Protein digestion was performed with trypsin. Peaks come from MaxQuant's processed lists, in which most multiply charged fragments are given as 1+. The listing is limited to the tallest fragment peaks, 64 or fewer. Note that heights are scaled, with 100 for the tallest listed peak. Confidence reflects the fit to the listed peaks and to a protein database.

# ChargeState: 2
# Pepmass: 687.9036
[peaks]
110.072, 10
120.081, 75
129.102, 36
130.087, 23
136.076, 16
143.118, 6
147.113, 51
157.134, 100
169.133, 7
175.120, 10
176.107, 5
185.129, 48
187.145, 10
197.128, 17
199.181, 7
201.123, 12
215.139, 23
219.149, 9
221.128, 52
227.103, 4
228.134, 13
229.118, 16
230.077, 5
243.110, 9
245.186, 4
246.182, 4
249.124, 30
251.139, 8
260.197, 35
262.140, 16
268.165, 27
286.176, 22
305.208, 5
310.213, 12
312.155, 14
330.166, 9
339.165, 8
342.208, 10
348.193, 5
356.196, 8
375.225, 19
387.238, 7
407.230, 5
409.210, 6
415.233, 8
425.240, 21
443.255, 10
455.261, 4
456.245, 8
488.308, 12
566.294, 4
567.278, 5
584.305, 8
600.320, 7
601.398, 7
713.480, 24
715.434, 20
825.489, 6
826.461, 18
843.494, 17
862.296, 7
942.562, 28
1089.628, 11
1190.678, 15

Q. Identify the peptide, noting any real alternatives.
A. AITFVQNLLDLK
Confidence in the match: 0.99
Next best: none in contention

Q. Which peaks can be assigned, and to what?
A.
Imm-F	120.081
y1-H2O	129.102
y1-NH3	130.087
y1	147.113
a2	157.134
b2	185.129
internal IT-CO	187.145
internal IT-H2O	197.128
internal LD-CO	201.123
internal IT	215.139
internal TF-CO	221.128
internal VQ	228.134
internal LD	229.118
internal QN	243.110
internal TF	249.124
y2	260.197
b3-H2O	268.165
b3	286.176
internal TFV	348.193
internal QNL	356.196
y3	375.225
b4-H2O	415.233
internal VQNL	455.261
internal NLLD	456.245
y4	488.308
y5	601.398
y6	715.434
y7-H2O	825.489
y7-NH3	826.461
y7	843.494
y8	942.562
y9	1089.628
y10	1190.678

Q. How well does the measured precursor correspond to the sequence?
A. By calculation the m/z is 687.9032, which means an error of +0.6 ppm.

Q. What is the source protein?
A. Cullin-3 isoform X1 (LOC118273232, A0A9R0DAA4, Spodoptera frugiperda), residues 338 to 349; it is shared, with other genes numbering 1.